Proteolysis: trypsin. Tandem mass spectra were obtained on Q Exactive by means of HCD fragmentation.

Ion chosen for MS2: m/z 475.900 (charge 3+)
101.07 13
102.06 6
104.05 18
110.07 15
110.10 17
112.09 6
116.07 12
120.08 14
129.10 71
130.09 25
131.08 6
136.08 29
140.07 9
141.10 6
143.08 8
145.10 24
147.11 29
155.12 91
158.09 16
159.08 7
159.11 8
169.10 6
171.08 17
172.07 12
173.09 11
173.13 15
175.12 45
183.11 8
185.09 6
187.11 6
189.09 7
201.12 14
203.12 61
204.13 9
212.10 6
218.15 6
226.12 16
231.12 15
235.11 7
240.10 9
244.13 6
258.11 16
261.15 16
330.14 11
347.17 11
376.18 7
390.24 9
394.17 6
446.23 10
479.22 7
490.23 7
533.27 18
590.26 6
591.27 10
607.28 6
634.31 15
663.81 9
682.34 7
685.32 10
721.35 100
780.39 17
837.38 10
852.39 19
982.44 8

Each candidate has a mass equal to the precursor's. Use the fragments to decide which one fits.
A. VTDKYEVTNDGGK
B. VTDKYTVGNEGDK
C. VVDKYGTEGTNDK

A. Count of matched b and y ions: 10 for A, 4 for B and 3 for C.

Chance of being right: 0.99
Peak assignments:
129.10	y1-H2O
136.08	imm. Y
147.11	y1
130.09	y1-NH3
261.15	y3
173.13	a2
201.12	b2
591.27	y6
204.13	y2
663.81	y12 2+
183.11	b2-H2O
982.44	y9
490.23	y5
376.18	y4
244.13	y3-NH3
131.08	y3 2+
187.11	y2-NH3
102.06	imm. E